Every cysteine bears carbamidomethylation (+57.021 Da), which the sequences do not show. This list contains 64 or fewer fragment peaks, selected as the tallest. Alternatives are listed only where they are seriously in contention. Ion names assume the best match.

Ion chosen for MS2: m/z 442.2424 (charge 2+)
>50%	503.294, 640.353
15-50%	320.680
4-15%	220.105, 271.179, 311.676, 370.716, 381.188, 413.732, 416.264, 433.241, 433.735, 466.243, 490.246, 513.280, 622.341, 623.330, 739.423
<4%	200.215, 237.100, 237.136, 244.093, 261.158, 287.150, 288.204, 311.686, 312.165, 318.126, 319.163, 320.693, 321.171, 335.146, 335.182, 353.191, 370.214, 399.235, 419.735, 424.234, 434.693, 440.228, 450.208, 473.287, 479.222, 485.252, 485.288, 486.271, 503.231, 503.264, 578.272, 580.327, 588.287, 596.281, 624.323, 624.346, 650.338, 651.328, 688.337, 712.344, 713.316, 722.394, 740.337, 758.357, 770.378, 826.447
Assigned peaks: y2 = 288.20, y3 = 416.26, y4 = 503.29, y5 = 640.35, y5 2+ = 320.68, y6 = 739.42, y6 2+ = 370.21, y7 = 826.45, y7 2+ = 413.73, b4 = 381.19, b6 = 596.28, y2-NH3 = 271.18, y3-NH3 = 399.24, y4-H2O = 485.29, y4-NH3 = 486.27, y5-H2O = 622.34, y5-NH3 = 623.33, y5-H2O 2+ = 311.68, y5-NH3 2+ = 312.17, y6-NH3 = 722.39, b5-H2O = 450.21, b6-H2O = 578.27, a4 = 353.19, precursor-H2O 2+ = 433.24, internal-VH = 237.14, internal-HSQI = 466.24
Suggested sequence: GSVHSQIR
P(correct): 0.99
PTMs: none; Elemental formula: C36H62N14O12; Bonds covered: 6 of 7; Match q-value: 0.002; Neutral mass: 882.470 Da; Stretches of unproven order: I7-R8

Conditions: In terms of species, the sample is from Adineta vaga. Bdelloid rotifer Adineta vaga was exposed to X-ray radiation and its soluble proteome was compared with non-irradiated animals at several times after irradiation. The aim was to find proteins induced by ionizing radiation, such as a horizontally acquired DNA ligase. Proteolysis: trypsin. The instrument was timsTOF Pro.